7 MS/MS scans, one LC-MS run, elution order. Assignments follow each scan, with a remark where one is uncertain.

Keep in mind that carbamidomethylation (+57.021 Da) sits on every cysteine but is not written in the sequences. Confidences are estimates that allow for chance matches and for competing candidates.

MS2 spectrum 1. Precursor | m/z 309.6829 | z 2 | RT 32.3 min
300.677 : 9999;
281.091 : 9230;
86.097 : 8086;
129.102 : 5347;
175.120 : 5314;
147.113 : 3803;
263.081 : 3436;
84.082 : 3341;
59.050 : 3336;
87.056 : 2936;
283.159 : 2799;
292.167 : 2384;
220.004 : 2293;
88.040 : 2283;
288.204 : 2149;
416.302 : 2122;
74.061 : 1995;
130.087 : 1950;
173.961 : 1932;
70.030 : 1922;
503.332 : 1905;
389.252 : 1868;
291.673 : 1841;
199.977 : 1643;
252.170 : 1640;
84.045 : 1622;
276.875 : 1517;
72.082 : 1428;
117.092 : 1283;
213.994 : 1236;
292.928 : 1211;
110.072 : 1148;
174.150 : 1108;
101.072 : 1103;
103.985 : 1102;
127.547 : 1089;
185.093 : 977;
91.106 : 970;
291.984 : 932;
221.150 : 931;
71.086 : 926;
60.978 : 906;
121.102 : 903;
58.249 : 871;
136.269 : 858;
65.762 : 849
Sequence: not identified
Measured neutral mass: 617.351 Da

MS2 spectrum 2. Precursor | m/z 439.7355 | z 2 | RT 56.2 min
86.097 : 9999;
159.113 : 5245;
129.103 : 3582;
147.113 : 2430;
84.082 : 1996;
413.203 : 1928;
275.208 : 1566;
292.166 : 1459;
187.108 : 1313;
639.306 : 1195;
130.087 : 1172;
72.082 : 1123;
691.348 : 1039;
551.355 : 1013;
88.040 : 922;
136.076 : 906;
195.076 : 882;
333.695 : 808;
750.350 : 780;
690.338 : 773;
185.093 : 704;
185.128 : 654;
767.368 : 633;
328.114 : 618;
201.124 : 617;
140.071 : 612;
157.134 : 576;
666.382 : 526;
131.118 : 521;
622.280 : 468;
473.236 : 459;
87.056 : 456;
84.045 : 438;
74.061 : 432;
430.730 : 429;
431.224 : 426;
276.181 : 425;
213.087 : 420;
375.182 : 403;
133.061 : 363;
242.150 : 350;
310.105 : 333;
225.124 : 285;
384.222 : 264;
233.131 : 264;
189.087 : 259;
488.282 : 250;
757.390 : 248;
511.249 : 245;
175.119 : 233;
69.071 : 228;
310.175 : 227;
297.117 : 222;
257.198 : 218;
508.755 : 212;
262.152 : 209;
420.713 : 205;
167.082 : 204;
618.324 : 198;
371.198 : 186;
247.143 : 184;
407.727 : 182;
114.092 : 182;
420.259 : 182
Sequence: [Gln->pyro-Glu]-QTDIYKK
Confidence: 0.98
Bonds covered: 5 of 6
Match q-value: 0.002
Species: Saccharomyces cerevisiae
Measured neutral mass: 877.456 Da
Order not shown by the fragments: I4-Y5
Marked peaks: imm T at 74.06, a1 at 84.05, imm K-NH3 at 84.08, imm L/I at 86.10, imm D at 88.04, y1-H2O at 129.10, y1-NH3 at 130.09, imm Y at 136.08, y1 at 147.11, a2 at 185.09, b2-H2O at 195.08, b2 at 213.09, y2-H2O at 257.20, y2 at 275.21, y4²⁺ at 276.18, int(YK) at 292.17, b3-H2O at 310.11, b3 at 328.11, y5²⁺ at 333.70, y6²⁺ at 384.22, y3-H2O at 420.26, precursor-H2O²⁺ at 430.73, precursor-NH3²⁺ at 431.22, y4 at 551.36, y5 at 666.38

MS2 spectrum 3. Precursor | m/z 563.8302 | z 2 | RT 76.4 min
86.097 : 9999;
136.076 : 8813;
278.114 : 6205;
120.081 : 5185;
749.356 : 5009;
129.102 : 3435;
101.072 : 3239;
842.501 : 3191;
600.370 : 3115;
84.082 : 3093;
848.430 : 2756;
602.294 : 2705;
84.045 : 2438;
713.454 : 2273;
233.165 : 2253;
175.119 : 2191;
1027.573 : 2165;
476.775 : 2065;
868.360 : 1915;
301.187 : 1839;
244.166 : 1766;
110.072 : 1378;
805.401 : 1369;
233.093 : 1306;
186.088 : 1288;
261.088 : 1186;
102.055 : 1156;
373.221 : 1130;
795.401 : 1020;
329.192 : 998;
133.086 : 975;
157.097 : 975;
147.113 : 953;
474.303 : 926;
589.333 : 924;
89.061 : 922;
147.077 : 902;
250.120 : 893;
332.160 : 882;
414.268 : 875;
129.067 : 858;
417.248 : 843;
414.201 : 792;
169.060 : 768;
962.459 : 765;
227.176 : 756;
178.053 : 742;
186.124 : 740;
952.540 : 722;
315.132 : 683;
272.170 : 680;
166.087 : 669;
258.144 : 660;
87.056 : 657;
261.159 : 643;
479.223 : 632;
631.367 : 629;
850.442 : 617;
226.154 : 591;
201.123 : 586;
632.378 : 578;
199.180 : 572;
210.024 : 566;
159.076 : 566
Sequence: VGQEISVLGPK
Confidence: 0.99
Bonds covered: 9 of 10
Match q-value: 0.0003
Species: Saccharomyces cerevisiae
Measured neutral mass: 1125.646 Da
Order not shown by the fragments: S6-V7
Marked peaks: imm E-H2O at 84.05, imm K-NH3 at 84.08, imm L/I at 86.10, imm Q at 101.07, imm E at 102.06, a2 at 129.10, y1 at 147.11, b2 at 157.10, y2-H2O at 226.15, y2 at 244.17, y3 at 301.19, int(GQE) at 315.13, b4 at 414.20, y4 at 414.27, y9-H2O²⁺ at 476.78, y6 at 600.37, y7 at 713.45, y8 at 842.50, y9-H2O at 952.54, y10 at 1027.57

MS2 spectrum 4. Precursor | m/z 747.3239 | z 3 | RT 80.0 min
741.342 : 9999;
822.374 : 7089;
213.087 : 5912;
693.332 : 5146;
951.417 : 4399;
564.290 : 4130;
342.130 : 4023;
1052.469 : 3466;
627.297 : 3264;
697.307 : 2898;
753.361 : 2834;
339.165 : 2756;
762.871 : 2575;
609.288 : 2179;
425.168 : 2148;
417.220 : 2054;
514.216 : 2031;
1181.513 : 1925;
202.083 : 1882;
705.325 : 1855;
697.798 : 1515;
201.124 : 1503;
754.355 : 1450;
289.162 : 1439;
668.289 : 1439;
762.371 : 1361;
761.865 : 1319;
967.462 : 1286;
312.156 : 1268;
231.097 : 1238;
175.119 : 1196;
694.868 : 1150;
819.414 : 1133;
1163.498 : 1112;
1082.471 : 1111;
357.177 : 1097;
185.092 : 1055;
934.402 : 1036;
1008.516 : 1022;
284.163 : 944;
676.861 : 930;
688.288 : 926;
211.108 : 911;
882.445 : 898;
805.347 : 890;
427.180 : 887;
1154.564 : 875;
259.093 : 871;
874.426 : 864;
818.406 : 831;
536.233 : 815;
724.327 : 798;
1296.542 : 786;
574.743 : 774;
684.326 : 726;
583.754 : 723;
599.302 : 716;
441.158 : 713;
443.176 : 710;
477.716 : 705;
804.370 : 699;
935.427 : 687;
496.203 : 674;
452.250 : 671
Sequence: unknown
Measured neutral mass: 2238.950 Da

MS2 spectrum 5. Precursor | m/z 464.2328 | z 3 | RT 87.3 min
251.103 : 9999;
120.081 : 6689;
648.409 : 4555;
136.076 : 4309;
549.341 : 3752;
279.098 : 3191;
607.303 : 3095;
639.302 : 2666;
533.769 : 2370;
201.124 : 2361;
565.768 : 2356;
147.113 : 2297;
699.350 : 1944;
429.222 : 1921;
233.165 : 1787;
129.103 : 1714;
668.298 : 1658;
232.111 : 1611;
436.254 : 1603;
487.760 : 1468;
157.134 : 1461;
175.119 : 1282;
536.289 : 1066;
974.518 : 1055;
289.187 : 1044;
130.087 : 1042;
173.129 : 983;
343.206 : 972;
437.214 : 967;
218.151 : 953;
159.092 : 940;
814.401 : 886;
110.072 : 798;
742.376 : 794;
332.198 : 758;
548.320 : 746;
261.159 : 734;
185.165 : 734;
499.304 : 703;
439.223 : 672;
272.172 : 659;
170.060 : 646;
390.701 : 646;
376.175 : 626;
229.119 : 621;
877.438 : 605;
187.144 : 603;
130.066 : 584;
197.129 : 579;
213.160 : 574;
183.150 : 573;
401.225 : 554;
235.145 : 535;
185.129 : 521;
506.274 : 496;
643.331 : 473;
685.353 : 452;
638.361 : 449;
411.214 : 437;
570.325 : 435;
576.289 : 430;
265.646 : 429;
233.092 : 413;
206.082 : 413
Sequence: no confident match
Measured neutral mass: 1389.677 Da

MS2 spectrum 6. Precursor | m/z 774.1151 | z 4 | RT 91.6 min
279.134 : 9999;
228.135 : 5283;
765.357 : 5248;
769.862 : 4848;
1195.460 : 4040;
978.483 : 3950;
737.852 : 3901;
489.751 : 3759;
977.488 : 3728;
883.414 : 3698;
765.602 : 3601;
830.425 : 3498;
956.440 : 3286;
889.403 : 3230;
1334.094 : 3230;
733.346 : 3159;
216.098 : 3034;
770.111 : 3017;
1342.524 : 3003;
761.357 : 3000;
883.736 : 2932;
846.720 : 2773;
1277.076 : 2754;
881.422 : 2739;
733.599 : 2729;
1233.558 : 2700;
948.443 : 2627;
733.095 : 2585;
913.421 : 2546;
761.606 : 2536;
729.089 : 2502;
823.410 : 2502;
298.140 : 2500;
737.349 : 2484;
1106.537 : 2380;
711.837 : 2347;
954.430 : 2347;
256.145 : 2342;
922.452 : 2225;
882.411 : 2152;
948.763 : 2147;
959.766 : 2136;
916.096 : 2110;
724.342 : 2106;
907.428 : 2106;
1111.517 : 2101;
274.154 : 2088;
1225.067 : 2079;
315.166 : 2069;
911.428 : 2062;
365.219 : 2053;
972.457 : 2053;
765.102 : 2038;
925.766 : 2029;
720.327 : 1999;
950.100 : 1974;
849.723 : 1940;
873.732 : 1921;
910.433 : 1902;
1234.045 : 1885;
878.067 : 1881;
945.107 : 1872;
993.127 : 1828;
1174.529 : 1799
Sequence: no confident match
Measured neutral mass: 3092.431 Da

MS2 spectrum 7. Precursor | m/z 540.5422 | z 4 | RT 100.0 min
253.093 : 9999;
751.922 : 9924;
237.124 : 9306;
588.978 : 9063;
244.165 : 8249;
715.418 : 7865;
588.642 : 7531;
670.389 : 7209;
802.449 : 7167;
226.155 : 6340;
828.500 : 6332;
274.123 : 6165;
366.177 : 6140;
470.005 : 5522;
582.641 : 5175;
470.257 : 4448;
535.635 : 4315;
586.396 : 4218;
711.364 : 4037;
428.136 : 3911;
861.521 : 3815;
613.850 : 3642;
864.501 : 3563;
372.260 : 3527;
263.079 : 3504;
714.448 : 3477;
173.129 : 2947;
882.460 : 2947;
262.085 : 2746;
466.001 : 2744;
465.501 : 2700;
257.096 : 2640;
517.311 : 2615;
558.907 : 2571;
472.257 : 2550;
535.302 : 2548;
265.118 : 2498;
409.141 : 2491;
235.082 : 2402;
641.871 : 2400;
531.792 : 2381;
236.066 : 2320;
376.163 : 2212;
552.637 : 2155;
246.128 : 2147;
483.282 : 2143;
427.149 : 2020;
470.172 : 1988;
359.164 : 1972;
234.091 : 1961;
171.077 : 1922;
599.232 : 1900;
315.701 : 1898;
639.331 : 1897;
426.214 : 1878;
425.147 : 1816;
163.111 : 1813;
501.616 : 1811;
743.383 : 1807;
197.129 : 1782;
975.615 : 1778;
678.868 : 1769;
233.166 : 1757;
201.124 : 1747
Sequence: no reliable match
Measured neutral mass: 2158.140 Da

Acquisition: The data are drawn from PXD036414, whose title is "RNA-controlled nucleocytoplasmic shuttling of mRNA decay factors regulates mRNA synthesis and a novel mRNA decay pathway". The sample under study is from Saccharomyces cerevisiae. Sample details: treatment: anti-FLAG pull-down (bait Xrn1-FLAG); extract: SDS-PAGE in-gel tryptic digest. Protein digestion was performed with trypsin. Mass spectrometer: Q Exactive. Fragmentation method: HCD.